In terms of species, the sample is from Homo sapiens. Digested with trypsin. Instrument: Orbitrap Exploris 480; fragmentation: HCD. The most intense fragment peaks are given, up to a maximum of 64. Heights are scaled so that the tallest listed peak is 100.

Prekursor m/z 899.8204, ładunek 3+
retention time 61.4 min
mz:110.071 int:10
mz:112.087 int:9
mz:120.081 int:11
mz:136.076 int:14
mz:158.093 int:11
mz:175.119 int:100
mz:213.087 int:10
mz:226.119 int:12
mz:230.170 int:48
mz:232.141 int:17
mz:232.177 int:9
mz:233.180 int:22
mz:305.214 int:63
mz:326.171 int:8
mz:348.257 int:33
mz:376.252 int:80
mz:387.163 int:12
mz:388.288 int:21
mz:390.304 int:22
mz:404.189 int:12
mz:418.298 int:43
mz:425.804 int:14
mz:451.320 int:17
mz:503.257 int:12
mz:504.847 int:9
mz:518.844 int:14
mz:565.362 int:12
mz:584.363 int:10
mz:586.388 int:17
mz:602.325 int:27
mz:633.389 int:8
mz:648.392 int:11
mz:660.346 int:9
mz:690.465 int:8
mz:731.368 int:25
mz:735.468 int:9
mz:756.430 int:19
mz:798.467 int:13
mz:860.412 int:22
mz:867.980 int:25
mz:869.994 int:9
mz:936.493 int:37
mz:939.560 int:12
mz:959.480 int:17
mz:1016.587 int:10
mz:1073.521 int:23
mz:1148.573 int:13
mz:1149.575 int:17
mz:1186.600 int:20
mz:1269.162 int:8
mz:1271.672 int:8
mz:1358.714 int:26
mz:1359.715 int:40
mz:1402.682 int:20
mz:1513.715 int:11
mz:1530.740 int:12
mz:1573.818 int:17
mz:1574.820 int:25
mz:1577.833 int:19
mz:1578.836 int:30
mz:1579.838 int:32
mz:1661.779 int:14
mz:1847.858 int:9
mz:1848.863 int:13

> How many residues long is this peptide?
A total of 17 residues.

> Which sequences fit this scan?
1. (tmtpro)-LK(tmtpro)WMQSELNVEEVVNDR	0.99

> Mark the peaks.
- imm(R-NH3), 112.087
- y1-NH3+, 158.093
- y1+, 175.119
- cleaved tag, 305.214
- y3-NH3+, 387.163
- a1+, 390.304
- y3+, 404.189
- b1+, 418.298
- b2++, 425.804
- y4+, 503.257
- b3++, 518.844
- b4++, 584.363
- y5+, 602.325
- b5++, 648.392
- y6+, 731.368
- b7++, 756.430
- y7+, 860.412
- b9++, 869.994
- y8+, 959.480
- y9+, 1073.521
- y10+, 1186.600
- y12+, 1402.682
- y13-NH3+, 1513.715
- y13+, 1530.740
- y14+, 1661.779
- y15+, 1847.858
- y15+ M+1, 1848.863

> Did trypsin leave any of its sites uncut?
1 in total, after K2.

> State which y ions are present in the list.
y1, y3, y4, y5, y6, y7, y8, y9, y10, y12, y13, y14 and y15.